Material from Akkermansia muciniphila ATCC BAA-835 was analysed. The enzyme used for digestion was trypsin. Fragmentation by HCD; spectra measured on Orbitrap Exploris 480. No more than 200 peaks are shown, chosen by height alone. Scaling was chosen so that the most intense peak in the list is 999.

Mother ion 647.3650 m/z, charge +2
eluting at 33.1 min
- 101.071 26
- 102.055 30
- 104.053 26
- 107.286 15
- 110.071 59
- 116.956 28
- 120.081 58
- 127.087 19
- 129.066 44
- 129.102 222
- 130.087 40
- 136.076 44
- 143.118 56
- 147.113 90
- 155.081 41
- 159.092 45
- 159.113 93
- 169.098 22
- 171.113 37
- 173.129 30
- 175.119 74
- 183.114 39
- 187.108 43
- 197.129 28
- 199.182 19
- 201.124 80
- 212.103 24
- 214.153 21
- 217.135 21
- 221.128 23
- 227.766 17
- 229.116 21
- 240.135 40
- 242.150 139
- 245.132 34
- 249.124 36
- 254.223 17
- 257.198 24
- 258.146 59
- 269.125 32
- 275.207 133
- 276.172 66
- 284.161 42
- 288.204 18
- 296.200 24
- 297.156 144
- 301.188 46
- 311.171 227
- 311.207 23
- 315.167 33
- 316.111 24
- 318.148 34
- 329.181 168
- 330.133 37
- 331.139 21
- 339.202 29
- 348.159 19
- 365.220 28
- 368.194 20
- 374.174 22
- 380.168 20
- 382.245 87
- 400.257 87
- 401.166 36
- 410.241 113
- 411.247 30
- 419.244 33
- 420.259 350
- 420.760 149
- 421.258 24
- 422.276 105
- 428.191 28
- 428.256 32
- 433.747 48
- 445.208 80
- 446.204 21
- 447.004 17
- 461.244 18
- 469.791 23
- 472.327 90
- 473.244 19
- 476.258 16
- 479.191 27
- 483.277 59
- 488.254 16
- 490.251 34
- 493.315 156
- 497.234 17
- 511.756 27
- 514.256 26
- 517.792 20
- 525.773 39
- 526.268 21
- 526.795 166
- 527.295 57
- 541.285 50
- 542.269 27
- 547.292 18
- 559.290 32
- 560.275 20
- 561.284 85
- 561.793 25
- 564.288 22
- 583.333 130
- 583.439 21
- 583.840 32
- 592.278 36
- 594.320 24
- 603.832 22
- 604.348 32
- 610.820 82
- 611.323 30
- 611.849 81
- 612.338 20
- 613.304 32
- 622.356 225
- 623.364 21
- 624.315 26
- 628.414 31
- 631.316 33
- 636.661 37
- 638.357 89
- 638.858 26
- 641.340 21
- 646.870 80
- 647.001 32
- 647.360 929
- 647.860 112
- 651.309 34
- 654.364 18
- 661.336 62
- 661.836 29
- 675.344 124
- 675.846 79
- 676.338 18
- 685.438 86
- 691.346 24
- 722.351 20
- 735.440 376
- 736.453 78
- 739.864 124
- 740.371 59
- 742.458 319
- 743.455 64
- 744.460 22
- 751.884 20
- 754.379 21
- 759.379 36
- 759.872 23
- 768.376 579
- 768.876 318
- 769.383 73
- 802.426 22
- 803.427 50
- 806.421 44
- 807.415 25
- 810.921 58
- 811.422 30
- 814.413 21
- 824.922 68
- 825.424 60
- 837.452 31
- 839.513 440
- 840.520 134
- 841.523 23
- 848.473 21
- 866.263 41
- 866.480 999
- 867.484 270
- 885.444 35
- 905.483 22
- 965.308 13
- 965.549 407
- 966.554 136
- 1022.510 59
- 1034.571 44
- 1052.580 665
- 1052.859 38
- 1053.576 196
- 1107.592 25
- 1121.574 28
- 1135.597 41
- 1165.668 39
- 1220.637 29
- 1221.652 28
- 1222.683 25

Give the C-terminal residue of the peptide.
K, lysine.

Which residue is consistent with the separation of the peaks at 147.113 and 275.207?
Gap: 128.094 | Match: lysine (K) | Residue mass: 128.095

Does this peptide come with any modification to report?
None.

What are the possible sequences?
AGLSVMIEAFKK
Match confidence: 0.99

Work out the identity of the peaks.
101.071 is a2; 102.055 is E immonium; 104.053 is M immonium; 120.081 is F immonium; 129.066 is b2; 129.102 is y1-H2O; 130.087 is y1-NH3; 143.118 is internal-GL-CO; 147.113 is y1; 159.113 is internal-SV-CO; 169.098 is internal-SV-H2O; 171.113 is internal-GL; 173.129 is internal-LS-CO; 183.114 is internal-LS-H2O; 187.108 is internal-SV; 201.124 is internal-LS; 214.153 is a3; 217.135 is internal-MI-CO; 240.135 is internal-GLS-H2O; 242.150 is b3; 245.132 is internal-MI; 257.198 is y2-H2O; 258.146 is internal-GLS; 275.207 is y2; 276.172 is internal-FK; 301.188 is a4; 311.171 is b4-H2O; 318.148 is internal-SVM; 329.181 is b4; 374.174 is internal-MIE; 400.257 is a5; 410.241 is b5-H2O; 411.247 is b5-H2O+i; 422.276 is y3; 428.256 is b5; 433.747 is y7^2; 473.244 is internal-VMIE; 483.277 is y8^2; 493.315 is y4; 517.792 is y9-H2O^2; 526.795 is y9^2; 527.295 is y9^2+i; 541.285 is b6-H2O; 559.290 is b6; 583.333 is y10^2; 583.840 is y10^2+i; 604.348 is y5-H2O; 611.849 is y11^2; 622.356 is y5; 623.364 is y5+i; 638.357 is prec-H2O^2; 638.858 is prec-H2O^2+i; 654.364 is b7-H2O; 735.440 is y6; 848.473 is y7-H2O; 866.480 is y7; 867.484 is y7+i; 965.549 is y8; 966.554 is y8+i; 1034.571 is y9-H2O; 1052.580 is y9; 1053.576 is y9+i; 1165.668 is y10; 1222.683 is y11

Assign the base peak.
For m/z 866.480, the assignment is y7: the last 7 residues (MIEAFKK), charge 1+.

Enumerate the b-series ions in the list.
b2, b3, b4, b5 and b6.

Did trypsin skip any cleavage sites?
Yes; the enzyme missed 1, after K11.

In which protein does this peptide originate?
Glutamyl aminopeptidase (Amuc_1103, B2UR44), residues 181 to 192.